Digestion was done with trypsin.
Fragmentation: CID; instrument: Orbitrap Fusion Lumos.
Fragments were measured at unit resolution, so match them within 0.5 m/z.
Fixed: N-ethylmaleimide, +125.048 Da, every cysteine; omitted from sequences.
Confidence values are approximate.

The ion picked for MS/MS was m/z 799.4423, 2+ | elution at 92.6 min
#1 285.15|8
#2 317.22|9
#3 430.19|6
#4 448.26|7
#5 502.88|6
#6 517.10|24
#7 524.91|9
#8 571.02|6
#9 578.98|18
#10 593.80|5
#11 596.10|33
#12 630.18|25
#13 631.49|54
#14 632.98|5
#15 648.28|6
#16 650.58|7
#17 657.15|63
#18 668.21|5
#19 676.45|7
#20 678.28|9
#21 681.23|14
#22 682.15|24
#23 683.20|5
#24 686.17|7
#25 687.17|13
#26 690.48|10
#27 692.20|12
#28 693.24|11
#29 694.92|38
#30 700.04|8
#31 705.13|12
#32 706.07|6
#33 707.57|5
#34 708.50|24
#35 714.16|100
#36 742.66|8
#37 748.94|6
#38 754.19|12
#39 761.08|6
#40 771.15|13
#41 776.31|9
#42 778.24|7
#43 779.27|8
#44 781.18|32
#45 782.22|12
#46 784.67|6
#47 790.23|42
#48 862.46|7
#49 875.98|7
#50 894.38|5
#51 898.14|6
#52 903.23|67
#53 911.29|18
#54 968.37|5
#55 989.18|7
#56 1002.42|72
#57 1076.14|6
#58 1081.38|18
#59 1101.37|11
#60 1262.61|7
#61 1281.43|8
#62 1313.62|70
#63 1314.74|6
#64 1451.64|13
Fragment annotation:
- 317.22: y3
- 430.19: y4
- 517.10: y5
- 630.18: y6
- 687.17: y7
- 903.23: y9
- 1002.42: y10
- 1101.37: y11
- 1313.62: y13
- 657.15: y13++
- 714.16: y14++
- 771.15: y15++
- 285.15: b3
- 596.10: b6
- 694.92: b7
- 911.29: b9
- 968.37: b10
- 1081.38: b11
- 1281.43: b13
- 1451.64: b15
- 648.28: y13-H2O++
- 578.98: b6-NH3
- 678.28: b7-NH3
- 778.24: b8-H2O
- 779.27: b8-NH3
- 894.38: b9-NH3
- 790.23: parent-H2O++
- 1314.74: y13 iso1
Candidates, best first:
#1 GINPDVVTDGISIAVK (firm, 99%)
PTMs: none; Elemental formula: C70H120N18O24; Bond coverage: 12 of 15; Measured neutral mass: 1596.870 Da